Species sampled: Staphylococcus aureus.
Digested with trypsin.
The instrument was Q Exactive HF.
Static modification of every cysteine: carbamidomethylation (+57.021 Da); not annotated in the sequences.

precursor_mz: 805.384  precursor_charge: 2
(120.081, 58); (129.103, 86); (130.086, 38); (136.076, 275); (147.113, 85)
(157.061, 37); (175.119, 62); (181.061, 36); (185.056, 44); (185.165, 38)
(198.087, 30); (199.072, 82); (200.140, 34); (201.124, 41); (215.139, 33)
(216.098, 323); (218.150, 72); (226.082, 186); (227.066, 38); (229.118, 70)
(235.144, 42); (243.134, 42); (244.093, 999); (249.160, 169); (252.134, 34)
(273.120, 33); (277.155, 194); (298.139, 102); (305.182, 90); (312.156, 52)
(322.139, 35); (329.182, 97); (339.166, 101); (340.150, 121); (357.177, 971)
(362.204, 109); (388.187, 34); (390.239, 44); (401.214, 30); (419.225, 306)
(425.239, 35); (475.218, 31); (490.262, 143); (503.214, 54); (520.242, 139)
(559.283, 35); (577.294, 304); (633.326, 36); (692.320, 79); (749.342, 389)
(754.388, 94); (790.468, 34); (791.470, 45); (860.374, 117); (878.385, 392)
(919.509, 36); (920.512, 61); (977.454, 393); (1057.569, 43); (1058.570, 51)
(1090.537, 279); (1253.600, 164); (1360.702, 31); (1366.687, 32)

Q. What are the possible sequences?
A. NELYLVEGDSAGGSAK
Match confidence: high
Alternative assignments: none

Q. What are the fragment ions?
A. {"129.103": "y1-H2O", "130.086": "y1-NH3", "136.076": "imm(Y)", "147.113": "y1", "200.140": "y2-H2O", "201.124": "y2-NH3", "215.139": "int(EL-CO)", "216.098": "a2", "218.150": "y2", "226.082": "b2-H2O", "227.066": "b2-NH3", "229.118": "int(VE)", "243.134": "int(EL)", "244.093": "b2", "249.160": "int(LY-CO)", "273.120": "int(SAGG)", "277.155": "int(LY)", "305.182": "y3", "329.182": "a3", "339.166": "b3-H2O", "340.150": "b3-NH3", "357.177": "b3", "362.204": "y4", "390.239": "int(LYL)", "401.214": "y5-H2O", "419.225": "y5", "490.262": "y6", "503.214": "b4-NH3", "520.242": "b4", "559.283": "y7-H2O", "577.294": "y7", "633.326": "b5", "692.320": "y8", "749.342": "y9", "860.374": "y10-H2O", "878.385": "y10", "977.454": "y11", "1090.537": "y12", "1253.600": "y13", "1366.687": "y14"}

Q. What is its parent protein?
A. DNA topoisomerase 4 subunit B (parE, P0C1S7), residues 424 to 439 (other genes whose proteins hold it: 2).

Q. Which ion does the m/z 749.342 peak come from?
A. The peak at m/z 749.342 belongs to y9, i.e. the last 9 residues (GDSAGGSAK), charge 1+.

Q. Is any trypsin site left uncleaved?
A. No missed sites.